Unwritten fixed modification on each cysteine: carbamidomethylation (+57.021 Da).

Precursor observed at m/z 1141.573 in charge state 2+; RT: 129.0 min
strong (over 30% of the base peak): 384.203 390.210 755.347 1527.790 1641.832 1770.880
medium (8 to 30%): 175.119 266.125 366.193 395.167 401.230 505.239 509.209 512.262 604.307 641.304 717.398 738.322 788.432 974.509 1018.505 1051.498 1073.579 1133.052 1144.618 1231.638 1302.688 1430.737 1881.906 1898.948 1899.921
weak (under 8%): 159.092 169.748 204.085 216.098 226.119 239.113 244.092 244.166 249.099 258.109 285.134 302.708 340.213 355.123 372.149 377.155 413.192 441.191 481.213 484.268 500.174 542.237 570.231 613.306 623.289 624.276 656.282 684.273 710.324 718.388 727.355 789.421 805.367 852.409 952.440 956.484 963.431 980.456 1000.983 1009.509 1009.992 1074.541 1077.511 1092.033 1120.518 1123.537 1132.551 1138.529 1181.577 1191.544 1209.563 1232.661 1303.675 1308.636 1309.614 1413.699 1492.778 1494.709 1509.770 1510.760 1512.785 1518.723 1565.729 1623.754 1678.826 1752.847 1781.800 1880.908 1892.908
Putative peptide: VFHQENPQASAVWAIVDSQR
Confidence: 99%
Formula: C101H152N30O31
Matched intensity: 87%
Bond coverage: 18 of 19
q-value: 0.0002
From protein: Endoplasmic reticulum resident protein 44.2 (erp-44.2, Q17688)
Location: 70-89
Neutral mass: 2281.131 Da
Stretches of unproven order: S18-Q19
What each peak is: W immonium = 159.09, y1 = 175.12, int. SQ = 216.10, int. PQ = 226.12, int. EN = 244.09, int. QE = 258.11, int. HQ = 266.13, int. FH = 285.13, b3-H2O = 366.19, int. QEN = 372.15, int. HQE-H2O = 377.16, b3 = 384.20, y3 = 390.21, int. HQE = 395.17, int. FHQ = 413.19, a4 = 484.27, y4 = 505.24, int. HQEN = 509.21, b4 = 512.26, int. FHQE = 542.24, y5 = 604.31, a5 = 613.31, b5-H2O = 623.29, b5-NH3 = 624.28, b5 = 641.30, y6 = 717.40, a6 = 727.36, b6-NH3 = 738.32, b6 = 755.35, y7 = 788.43, b7 = 852.41, y8-H2O = 956.48, b8-NH3 = 963.43, y8 = 974.51, b8 = 980.46, y18-H2O++ = 1009.51, y18-NH3++ = 1009.99, y18++ = 1018.51, b9 = 1051.50, y9 = 1073.58, y19++ = 1092.03, b10-H2O = 1120.52, prec-H2O++ = 1132.55, prec-NH3++ = 1133.05, b10 = 1138.53, y10 = 1144.62, a11 = 1181.58, b11-H2O = 1191.54, b11 = 1209.56, y11 = 1231.64, y12 = 1302.69, b12 = 1308.64, y13-NH3 = 1413.70, y13 = 1430.74, b13 = 1494.71, y14-H2O = 1509.77, y14-NH3 = 1510.76, y14 = 1527.79, b14 = 1565.73, y15 = 1641.83, b15 = 1678.83, y16-H2O = 1752.85, y16 = 1770.88, y17-H2O = 1880.91, y17-NH3 = 1881.91, b17 = 1892.91, y17 = 1898.95

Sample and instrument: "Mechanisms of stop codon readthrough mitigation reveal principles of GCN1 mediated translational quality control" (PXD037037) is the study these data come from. Species listed for the study: Caenorhabditis elegans and Homo sapiens. The peptides result from digestion with trypsin. Fragmentation: HCD; instrument: Q Exactive HF.